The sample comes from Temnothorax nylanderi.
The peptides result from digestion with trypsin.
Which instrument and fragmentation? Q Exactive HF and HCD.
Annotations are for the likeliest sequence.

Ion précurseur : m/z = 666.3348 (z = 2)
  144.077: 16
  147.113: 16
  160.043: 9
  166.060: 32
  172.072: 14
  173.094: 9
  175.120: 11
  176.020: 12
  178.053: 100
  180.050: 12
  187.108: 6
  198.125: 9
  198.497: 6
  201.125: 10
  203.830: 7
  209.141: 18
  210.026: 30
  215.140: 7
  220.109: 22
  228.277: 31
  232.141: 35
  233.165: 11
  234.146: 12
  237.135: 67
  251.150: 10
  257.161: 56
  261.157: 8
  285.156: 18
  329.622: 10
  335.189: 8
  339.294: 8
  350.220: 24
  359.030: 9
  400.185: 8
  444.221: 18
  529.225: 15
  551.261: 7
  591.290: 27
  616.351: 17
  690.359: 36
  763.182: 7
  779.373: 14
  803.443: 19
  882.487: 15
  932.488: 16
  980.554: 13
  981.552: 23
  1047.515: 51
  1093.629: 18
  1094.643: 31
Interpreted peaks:
y1 +R 175.120
y2 +G 232.141
y4 +PD 444.221
y5 +F 591.290
y6 +V 690.359
y7 +I 803.443
y8 +E 932.488
y9 +D 1047.515
b1 +(cam)-N 172.072
b2 +L 285.156
b3 +D 400.185
b4 +E 529.225
a1 144.077
a2 257.161
Leading candidate: (cam)-NLDEIVFPDGR
Certainty: probable, 90%
Precursor mass error: +2.5 ppm; Matched intensity: 34%; Cleavages seen: 9 of 10; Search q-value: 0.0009; Neutral mass: 1330.655 Da; Order not fixed by the main ion series: P8-D9